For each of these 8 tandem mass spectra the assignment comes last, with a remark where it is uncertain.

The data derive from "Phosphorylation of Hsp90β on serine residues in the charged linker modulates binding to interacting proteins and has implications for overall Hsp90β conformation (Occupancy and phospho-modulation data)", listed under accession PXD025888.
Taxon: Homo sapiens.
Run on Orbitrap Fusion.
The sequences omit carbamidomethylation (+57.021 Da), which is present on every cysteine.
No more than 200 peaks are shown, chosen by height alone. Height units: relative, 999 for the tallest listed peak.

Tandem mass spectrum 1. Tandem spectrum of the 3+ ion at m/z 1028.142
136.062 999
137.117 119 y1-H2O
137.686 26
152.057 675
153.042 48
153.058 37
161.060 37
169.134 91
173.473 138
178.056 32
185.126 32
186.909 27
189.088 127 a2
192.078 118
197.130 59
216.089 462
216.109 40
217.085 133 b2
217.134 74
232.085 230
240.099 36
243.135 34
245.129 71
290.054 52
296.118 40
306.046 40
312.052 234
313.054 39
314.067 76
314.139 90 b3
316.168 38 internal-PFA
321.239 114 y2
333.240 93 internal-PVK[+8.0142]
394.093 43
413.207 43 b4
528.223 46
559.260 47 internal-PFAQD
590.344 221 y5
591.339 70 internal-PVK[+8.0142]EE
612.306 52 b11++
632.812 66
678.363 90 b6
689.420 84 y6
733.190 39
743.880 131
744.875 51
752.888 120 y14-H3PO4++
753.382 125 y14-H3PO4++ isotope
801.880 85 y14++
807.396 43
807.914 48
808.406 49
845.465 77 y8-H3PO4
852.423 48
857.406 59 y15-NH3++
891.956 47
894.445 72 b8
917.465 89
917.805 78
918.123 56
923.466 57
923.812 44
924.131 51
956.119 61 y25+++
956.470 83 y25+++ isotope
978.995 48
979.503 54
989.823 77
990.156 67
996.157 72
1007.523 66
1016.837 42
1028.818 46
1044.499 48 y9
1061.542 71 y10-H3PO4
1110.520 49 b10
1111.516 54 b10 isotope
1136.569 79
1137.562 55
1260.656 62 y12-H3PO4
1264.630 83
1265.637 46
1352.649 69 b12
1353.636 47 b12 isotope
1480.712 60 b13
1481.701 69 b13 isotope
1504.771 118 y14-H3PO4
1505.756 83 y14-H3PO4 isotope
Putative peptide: SEPVK[+8.0142]EESSELEQPFAQDTSS[+79.9663]VGPDR[+10.0083]K[+8.0142]
Estimated confidence: 0.55
Competing matches: SEPVK[+8.0142]EESSELEQPFAQDTS[+79.9663]SVGPDR[+10.0083]K[+8.0142] (confidence 0.35); SEPVK[+8.0142]EESSELEQPFAQDT[+79.9663]SSVGPDR[+10.0083]K[+8.0142] (confidence 0.05)

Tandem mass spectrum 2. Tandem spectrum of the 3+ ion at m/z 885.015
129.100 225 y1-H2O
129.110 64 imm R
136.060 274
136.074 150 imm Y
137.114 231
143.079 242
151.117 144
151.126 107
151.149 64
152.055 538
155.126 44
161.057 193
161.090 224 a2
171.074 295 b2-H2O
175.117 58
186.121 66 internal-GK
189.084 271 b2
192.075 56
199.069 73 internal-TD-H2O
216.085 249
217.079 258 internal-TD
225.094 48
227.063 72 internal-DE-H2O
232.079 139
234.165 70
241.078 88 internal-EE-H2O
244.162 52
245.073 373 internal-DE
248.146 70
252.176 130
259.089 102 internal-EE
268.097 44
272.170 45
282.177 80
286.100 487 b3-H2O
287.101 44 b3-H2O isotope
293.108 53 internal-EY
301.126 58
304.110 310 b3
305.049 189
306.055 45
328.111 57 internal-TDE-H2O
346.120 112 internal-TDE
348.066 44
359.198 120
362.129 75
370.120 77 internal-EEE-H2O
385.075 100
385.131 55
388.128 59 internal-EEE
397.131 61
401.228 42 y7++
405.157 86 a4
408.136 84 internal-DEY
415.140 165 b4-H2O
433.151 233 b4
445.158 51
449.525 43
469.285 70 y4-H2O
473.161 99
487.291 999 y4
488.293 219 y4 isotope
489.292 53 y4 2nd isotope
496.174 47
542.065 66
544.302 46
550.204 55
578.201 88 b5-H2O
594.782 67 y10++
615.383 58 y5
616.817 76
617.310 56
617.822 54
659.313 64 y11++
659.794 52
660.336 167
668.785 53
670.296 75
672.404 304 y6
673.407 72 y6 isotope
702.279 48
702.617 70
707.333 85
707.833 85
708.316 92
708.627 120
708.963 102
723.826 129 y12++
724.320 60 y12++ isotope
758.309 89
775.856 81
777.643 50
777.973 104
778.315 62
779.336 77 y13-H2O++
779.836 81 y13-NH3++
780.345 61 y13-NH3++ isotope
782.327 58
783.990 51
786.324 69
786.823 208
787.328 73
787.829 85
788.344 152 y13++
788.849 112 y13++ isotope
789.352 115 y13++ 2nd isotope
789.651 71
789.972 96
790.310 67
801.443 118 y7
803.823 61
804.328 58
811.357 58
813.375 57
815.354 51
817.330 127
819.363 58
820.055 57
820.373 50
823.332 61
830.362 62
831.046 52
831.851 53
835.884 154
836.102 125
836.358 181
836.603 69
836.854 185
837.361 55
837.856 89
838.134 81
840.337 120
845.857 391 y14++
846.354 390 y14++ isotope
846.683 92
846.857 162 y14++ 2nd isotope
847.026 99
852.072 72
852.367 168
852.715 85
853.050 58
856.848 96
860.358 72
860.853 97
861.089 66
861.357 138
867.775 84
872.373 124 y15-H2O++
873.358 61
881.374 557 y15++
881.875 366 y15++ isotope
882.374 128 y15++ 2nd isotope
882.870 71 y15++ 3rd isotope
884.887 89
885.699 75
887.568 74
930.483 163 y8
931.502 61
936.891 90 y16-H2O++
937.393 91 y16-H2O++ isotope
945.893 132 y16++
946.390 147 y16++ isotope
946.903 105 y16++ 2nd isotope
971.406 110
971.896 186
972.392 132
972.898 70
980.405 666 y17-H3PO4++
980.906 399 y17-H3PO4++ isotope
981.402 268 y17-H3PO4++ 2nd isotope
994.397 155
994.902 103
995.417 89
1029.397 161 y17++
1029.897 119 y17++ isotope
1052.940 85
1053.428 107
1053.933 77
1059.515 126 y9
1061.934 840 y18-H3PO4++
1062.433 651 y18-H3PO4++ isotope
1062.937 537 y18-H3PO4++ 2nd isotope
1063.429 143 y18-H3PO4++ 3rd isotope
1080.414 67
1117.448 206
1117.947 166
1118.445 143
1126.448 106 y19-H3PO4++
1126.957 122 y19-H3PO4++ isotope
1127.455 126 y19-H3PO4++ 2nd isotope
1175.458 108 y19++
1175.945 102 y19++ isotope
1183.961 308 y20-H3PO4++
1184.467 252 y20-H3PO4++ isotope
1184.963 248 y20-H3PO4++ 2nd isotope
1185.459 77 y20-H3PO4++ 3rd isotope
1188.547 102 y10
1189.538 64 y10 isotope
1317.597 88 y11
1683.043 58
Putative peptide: STDEYS[+79.9663]EADEEEEEEEGKPSRK
Estimated confidence: 0.99
From protein: Remodeling and spacing factor 1 (RSF1, Q96T23) | Organism: Homo sapiens

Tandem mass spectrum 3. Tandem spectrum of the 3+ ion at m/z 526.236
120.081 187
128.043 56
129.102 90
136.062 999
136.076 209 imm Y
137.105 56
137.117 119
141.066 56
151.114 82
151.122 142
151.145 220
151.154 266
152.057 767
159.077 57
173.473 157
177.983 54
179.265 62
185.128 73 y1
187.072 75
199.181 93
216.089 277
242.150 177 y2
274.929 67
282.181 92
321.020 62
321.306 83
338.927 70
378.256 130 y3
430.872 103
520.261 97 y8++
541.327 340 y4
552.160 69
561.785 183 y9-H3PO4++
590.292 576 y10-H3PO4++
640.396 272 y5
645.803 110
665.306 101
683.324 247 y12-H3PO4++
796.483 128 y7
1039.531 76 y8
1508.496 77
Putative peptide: IGEGT[+79.9663]Y[+79.9663]GVVYK[+8.0142]GR[+10.0083]
Estimated confidence: 0.99
From protein: Cyclin-dependent kinase 1 (CDK1, P06493) | Organism: Homo sapiens

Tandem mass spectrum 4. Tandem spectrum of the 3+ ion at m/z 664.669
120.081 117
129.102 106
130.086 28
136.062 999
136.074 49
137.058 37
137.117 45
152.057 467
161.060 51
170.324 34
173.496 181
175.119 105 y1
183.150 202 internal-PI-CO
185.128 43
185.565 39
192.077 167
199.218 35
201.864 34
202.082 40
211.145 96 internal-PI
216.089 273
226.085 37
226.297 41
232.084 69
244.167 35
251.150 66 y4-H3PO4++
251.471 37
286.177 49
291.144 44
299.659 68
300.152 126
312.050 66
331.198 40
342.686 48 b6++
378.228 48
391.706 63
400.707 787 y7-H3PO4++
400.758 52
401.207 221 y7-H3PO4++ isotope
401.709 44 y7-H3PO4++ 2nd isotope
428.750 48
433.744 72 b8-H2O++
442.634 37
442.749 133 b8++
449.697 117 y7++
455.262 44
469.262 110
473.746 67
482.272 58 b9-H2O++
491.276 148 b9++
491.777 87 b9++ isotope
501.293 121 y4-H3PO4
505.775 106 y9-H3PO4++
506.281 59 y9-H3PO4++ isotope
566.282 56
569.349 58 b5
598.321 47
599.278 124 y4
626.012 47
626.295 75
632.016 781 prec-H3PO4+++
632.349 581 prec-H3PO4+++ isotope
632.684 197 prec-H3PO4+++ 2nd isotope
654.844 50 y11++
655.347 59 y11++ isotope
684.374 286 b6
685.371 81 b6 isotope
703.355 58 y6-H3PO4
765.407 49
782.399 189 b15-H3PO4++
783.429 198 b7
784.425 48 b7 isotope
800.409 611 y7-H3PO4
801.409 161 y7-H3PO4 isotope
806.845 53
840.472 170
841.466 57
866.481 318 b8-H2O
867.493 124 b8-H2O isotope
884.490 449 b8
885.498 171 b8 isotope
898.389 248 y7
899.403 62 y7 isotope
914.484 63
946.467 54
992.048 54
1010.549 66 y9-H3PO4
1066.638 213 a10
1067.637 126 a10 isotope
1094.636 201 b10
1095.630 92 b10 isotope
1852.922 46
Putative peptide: IGRIEDVTPIPSDS[+79.9663]TRR
Estimated confidence: 0.70
Competing matches: IGRIEDVTPIPSDST[+79.9663]RR (confidence 0.25)
From protein: Small ribosomal subunit protein uS11 (RPS14, P62263) | Organism: Homo sapiens

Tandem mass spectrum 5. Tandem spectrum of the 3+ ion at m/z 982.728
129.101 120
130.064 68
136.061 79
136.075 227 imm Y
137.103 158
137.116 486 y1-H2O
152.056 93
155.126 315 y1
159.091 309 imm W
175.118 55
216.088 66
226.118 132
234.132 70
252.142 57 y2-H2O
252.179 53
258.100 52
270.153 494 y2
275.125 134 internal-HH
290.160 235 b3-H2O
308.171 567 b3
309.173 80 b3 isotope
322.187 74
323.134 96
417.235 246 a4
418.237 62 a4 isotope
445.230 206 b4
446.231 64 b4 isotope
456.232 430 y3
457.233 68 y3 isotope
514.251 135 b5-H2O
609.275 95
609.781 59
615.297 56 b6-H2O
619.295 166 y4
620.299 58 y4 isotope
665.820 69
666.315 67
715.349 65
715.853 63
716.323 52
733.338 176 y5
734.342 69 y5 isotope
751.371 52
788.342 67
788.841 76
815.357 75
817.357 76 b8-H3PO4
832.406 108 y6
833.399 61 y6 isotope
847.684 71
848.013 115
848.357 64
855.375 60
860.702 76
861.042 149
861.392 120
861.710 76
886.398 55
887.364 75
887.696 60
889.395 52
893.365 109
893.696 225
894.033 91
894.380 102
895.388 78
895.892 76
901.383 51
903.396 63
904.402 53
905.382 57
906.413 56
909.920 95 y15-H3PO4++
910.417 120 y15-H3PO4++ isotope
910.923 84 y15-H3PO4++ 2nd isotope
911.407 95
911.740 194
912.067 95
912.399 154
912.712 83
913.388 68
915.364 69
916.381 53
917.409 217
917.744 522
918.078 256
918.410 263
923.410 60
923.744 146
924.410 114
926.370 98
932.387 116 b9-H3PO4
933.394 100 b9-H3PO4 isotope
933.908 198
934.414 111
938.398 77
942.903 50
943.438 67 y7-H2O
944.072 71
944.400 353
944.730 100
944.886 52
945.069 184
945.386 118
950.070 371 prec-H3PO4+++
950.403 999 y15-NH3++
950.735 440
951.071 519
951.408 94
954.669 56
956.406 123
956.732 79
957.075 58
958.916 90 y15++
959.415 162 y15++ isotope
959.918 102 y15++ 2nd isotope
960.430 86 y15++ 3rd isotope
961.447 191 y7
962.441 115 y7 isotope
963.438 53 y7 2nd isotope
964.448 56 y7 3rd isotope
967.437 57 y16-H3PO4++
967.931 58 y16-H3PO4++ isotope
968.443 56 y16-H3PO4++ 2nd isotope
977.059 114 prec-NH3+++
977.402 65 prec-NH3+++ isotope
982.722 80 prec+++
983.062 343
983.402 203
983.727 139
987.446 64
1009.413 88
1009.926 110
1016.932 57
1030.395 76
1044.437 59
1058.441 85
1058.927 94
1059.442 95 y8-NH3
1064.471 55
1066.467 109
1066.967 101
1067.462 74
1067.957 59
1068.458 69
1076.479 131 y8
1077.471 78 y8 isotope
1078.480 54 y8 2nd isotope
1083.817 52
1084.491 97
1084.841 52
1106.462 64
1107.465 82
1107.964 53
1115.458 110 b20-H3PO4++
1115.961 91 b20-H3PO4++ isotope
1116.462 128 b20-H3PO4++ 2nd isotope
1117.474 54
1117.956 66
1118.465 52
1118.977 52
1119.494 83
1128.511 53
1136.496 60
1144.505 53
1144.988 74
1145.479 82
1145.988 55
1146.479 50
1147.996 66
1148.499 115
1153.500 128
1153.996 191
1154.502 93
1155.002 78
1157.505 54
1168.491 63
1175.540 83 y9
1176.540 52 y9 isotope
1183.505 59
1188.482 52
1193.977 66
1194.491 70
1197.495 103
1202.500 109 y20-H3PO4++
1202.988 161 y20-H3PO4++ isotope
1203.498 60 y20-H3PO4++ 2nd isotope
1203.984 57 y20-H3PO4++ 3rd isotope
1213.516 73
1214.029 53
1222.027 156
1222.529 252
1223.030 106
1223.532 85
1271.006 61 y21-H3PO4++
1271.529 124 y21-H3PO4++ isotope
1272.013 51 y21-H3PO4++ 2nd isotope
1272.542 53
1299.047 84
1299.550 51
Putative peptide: IGHHSTS[+79.9663]DDS[+79.9663]SAYR[+10.0083]SVDEVNYWDK[+8.0142]
Estimated confidence: 0.15
Competing matches: IGHHSTS[+79.9663]DDSSAYR[+10.0083]S[+79.9663]VDEVNYWDK[+8.0142] (confidence 0.15); IGHHSTS[+79.9663]DDSS[+79.9663]AYR[+10.0083]SVDEVNYWDK[+8.0142] (confidence 0.15); IGHHS[+79.9663]TSDDS[+79.9663]SAYR[+10.0083]SVDEVNYWDK[+8.0142] (confidence 0.10)

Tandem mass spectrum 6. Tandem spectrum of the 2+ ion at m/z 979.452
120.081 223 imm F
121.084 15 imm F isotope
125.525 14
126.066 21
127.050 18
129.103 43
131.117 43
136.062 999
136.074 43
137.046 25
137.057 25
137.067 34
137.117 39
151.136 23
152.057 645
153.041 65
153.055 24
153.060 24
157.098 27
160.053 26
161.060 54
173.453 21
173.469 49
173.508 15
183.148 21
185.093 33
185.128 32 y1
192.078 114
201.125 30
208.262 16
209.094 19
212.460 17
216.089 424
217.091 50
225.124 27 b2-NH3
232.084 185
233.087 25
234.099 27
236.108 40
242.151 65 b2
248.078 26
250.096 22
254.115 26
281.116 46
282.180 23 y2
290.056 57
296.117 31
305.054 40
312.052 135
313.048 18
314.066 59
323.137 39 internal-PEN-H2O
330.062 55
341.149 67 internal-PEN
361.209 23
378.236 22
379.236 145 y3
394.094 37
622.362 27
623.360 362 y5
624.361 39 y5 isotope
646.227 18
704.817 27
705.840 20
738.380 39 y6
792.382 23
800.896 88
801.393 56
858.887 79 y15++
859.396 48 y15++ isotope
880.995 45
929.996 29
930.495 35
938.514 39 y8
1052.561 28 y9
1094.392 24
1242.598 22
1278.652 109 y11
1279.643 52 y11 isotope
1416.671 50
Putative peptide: LQPSSS[+79.9663]PENSLDPFPPR[+10.0083]
Estimated confidence: 0.65
Competing matches: LQPSS[+79.9663]SPENSLDPFPPR[+10.0083] (confidence 0.20); LQPS[+79.9663]SSPENSLDPFPPR[+10.0083] (confidence 0.10)
From protein: Ataxin-2-like protein (ATXN2L, Q8WWM7) | Organism: Homo sapiens

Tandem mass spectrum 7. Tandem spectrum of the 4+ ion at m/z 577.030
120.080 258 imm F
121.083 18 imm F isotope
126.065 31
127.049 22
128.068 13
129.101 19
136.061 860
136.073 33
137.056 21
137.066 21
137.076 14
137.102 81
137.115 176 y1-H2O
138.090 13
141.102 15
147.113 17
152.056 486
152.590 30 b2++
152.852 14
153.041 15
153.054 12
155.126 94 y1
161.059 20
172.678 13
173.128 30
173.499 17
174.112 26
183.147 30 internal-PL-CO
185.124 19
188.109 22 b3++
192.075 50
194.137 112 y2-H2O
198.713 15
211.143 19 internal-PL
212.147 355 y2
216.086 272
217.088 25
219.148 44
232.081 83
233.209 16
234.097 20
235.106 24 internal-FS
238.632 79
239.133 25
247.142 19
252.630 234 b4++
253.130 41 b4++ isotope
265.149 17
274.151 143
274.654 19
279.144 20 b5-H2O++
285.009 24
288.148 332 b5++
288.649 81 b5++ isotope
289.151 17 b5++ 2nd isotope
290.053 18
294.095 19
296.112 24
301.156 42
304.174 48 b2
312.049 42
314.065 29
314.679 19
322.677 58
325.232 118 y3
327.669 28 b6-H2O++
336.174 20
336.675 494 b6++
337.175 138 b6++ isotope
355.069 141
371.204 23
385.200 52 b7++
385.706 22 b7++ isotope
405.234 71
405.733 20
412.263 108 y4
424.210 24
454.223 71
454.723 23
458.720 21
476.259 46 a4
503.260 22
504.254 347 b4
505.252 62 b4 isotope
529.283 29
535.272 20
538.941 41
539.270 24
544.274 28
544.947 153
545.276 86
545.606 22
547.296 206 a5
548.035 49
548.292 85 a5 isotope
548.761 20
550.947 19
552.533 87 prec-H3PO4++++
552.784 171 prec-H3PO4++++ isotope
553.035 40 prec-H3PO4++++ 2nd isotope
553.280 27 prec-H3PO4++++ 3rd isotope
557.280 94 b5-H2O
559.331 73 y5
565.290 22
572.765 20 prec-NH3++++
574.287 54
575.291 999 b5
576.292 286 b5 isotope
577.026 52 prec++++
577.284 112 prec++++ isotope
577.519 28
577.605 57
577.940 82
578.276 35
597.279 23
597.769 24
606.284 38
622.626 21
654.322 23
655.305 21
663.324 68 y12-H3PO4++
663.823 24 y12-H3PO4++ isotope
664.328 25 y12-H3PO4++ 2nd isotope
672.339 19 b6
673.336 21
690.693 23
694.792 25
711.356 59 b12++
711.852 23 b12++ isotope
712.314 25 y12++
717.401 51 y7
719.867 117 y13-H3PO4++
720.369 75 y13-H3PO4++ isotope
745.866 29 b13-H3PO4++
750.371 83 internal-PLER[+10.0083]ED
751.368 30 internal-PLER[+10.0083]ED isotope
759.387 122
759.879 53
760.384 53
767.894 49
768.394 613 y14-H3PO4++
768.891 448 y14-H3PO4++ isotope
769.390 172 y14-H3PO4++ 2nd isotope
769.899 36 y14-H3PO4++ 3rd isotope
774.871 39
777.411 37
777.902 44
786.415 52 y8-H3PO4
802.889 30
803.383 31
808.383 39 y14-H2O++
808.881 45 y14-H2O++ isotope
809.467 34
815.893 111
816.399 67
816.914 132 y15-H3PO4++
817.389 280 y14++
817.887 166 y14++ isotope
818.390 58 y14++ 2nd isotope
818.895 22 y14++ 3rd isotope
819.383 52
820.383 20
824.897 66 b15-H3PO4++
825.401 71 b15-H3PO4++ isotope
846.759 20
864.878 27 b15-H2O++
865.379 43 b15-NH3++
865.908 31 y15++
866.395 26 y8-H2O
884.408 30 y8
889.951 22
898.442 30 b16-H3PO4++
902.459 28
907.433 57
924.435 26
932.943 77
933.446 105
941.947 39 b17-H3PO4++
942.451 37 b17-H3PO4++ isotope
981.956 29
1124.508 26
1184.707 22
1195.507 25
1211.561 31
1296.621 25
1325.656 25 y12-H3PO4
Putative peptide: HR[+10.0083]AEAPPLER[+10.0083]EDS[+79.9663]GTFSLGK[+8.0142]
Estimated confidence: 0.98
From protein: Interferon-inducible double-stranded RNA-dependent protein kinase activator A (PRKRA, O75569) | Organism: Homo sapiens

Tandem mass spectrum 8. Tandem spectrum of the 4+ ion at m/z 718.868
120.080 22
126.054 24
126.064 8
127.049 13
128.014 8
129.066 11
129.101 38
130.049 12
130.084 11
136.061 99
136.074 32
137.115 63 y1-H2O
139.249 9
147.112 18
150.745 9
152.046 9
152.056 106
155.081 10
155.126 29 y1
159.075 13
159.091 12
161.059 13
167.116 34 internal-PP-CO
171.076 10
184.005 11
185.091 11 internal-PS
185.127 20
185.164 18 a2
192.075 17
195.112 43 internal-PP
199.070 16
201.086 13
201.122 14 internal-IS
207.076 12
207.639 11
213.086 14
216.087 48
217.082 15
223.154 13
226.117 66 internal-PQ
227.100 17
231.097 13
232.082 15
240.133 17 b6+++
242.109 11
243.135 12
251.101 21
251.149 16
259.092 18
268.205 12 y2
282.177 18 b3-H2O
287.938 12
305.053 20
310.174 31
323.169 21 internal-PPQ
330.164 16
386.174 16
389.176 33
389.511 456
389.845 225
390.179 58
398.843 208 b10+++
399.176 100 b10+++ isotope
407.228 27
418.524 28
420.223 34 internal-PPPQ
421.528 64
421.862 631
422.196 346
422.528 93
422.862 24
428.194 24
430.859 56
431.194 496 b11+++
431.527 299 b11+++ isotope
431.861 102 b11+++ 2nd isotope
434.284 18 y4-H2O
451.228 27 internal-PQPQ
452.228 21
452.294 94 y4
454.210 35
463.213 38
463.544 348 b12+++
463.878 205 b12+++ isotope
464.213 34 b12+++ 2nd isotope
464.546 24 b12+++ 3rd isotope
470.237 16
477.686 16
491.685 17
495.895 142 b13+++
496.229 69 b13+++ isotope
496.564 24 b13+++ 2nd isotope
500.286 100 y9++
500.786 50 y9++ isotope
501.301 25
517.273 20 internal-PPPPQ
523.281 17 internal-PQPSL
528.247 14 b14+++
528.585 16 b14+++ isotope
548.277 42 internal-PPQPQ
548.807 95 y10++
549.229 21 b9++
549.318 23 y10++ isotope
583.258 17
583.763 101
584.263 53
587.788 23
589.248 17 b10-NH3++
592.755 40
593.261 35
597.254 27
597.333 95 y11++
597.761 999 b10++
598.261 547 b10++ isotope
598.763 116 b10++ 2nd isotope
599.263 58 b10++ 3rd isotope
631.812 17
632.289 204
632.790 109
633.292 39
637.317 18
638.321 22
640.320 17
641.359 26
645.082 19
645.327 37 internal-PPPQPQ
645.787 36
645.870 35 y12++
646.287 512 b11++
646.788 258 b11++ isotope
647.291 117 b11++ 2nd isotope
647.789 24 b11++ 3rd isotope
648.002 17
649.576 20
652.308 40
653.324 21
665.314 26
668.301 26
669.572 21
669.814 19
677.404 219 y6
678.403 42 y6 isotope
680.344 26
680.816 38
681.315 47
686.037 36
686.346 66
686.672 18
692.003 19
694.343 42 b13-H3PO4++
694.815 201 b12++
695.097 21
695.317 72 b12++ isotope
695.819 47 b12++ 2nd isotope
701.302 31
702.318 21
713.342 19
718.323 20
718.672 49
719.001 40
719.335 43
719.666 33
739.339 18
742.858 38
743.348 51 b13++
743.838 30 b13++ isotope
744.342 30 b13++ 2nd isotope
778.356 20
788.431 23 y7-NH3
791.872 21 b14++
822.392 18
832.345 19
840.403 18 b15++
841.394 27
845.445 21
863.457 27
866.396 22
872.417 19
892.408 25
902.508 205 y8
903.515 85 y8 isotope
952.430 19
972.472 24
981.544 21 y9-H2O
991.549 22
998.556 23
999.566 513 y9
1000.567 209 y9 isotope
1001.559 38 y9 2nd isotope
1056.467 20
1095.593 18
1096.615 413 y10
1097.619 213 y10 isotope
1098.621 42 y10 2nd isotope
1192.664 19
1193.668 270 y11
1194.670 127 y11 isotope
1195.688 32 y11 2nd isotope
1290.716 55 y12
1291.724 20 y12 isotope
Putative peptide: VISHDR[+10.0083]DS[+79.9663]PPPPPPPPPPPQPQPSLK[+8.0142]
Estimated confidence: 0.90
Competing matches: VIS[+79.9663]HDR[+10.0083]DSPPPPPPPPPPPQPQPSLK[+8.0142] (confidence 0.10)
From protein: Protein virilizer homolog (VIRMA, Q69YN4) | Organism: Homo sapiens